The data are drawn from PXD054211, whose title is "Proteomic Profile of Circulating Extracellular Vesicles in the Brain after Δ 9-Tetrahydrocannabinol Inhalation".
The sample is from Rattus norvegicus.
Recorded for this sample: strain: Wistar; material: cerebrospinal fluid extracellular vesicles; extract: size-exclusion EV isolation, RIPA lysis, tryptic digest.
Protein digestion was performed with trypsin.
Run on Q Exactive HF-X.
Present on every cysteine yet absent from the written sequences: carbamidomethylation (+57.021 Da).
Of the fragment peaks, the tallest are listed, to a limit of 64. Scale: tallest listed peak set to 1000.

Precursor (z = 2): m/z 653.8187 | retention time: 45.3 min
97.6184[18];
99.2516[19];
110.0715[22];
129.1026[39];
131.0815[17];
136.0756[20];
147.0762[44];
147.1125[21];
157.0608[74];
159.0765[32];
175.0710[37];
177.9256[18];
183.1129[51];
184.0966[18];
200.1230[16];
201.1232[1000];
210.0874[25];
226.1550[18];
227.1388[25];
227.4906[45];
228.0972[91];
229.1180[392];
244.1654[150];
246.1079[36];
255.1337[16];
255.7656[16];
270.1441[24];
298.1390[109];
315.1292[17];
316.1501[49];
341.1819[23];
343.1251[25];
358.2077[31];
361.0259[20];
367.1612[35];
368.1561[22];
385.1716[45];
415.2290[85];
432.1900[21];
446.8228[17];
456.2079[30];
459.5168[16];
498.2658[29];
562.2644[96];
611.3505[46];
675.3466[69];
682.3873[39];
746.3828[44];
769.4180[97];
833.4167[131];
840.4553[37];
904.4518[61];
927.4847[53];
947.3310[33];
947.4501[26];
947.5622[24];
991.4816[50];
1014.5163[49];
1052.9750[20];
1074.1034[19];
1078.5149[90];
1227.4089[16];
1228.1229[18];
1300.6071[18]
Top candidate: DLSSASAIM[+15.9949]GNPK (very strong, 99%)
Calculated monoisotopic mass: 1305.6235 Da
Precursor mass error: -0.5 ppm
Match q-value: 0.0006
Observed mass: 1305.623 Da
Peptide ends: one end was not made by the enzyme
Fragment matches: 129.1026 y1-18; 131.0815 int(SA-28); 147.0762 int(SS-28); 147.1125 y1; 157.0608 int(SS-18); 159.0765 int(SA); 175.0710 int(SS); 201.1232 a2; 226.1550 y2-18; 227.1388 y2-17; 228.0972 int(SSA-18); 229.1180 b2; 244.1654 y2; 246.1079 int(SSA); 298.1390 b3-18; 316.1501 b3; 341.1819 y3-17; 358.2077 y3; 385.1716 b4-18; 415.2290 y4; 432.1900 int(IM[+15.9949]GN); 456.2079 b5-18; 498.2658 y5-64; 562.2644 y5; 611.3505 y6-64; 675.3466 y6; 682.3873 y7-64; 746.3828 y7; 769.4180 y8-64; 833.4167 y8; 840.4553 y9-64; 904.4518 y9; 927.4847 y10-64; 991.4816 y10; 1014.5163 y11-64; 1078.5149 y11